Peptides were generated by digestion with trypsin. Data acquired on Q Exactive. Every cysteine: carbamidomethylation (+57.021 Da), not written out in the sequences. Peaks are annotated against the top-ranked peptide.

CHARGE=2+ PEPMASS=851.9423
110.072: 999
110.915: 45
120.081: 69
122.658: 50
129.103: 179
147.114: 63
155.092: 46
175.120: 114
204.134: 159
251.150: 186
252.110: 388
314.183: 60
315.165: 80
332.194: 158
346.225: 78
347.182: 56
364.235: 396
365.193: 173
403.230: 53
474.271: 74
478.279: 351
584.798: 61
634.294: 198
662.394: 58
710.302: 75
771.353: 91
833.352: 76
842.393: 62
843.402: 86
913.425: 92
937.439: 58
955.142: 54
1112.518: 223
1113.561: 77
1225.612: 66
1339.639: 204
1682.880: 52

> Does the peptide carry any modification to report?
No modification to report.

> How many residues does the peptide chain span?
The peptide is 16 residues long.

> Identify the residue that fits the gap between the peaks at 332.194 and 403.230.
Between the peaks lies a gap of 71.036, matching alanine (A), for which the residue mass is 71.037.

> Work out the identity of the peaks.
147.11 -> y1; 204.13 -> y2; 332.19 -> y3; 403.23 -> y4; 474.27 -> y5; 634.29 -> y6; 771.35 -> y7; 842.39 -> y8; 913.43 -> y9; 1112.52 -> y11; 1225.61 -> y12; 1339.64 -> y13; 364.24 -> b3; 478.28 -> b4; 662.39 -> b6; 129.10 -> y1-H2O; 314.18 -> y3-H2O; 315.17 -> y3-NH3; 346.23 -> b3-H2O; 251.15 -> int LH; 252.11 -> int HN; 365.19 -> int LHN; 110.07 -> Imm-H

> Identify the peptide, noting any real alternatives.
  ILHNLAQAAHCAAQGK [0.99]

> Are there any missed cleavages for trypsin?
Zero.

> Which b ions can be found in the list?
b3, b4 and b6.

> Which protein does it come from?
Phosphomevalonate kinase (NCU08671, Q7S8W4), residues 203 to 218.

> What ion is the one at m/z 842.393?
The ion at m/z 842.393 is y8, corresponding to the last 8 residues (AHCAAQGK), charge 1+.